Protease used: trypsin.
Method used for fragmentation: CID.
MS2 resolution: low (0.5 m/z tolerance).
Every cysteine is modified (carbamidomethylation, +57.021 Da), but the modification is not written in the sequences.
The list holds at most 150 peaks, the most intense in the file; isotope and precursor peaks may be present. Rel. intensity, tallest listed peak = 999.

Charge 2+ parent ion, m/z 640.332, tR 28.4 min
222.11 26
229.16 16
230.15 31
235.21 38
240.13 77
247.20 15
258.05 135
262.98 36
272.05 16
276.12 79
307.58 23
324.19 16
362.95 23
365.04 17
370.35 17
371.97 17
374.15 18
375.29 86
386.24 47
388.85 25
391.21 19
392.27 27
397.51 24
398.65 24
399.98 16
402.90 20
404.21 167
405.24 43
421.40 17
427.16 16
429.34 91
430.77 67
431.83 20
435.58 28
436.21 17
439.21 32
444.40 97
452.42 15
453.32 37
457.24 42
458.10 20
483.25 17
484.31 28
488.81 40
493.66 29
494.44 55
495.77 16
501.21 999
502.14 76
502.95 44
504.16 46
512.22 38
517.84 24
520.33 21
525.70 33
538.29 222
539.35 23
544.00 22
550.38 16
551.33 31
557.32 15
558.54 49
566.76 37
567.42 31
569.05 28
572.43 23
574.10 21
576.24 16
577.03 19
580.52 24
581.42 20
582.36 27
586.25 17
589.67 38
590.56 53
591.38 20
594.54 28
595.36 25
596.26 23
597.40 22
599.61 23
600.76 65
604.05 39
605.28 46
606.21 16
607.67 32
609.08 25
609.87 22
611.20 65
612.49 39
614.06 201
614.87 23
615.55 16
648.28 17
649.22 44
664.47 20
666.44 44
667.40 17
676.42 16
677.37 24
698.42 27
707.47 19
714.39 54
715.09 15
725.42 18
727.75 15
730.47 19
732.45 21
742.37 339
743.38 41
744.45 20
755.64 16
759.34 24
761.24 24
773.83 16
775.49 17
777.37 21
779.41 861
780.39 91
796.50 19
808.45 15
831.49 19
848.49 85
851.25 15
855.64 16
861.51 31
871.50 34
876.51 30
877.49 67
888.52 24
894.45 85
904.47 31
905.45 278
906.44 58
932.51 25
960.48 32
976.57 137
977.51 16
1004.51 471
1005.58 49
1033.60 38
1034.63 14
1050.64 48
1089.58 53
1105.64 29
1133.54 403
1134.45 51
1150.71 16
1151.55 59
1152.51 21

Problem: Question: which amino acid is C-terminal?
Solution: That is lysine (K).

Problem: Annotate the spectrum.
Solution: y2 (276.12) | y3 (375.29) | y4 (538.29) | y6 (779.41) | y7 (894.45) | y8 (1050.64) | b2 (230.15) | b3 (386.24) | b4 (501.21) | b6 (742.37) | b7 (905.45) | b8 (1004.51) | b9 (1133.54) | y2-H2O (258.05) | y7-H2O (876.51) | b7-H2O²⁺ (444.40) | a8 (976.57) | b4 isotope (502.14) | y4 isotope (539.35) | b6 isotope (743.38) | y6 isotope (780.39) | b7 isotope (906.44) | b8 isotope (1005.58) | b9 isotope (1134.45)

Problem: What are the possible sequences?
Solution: TQRDLQYVEK
Estimated probability: 0.99
Other possibilities: -

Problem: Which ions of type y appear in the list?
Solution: y2, y3, y4, y6, y7 and y8.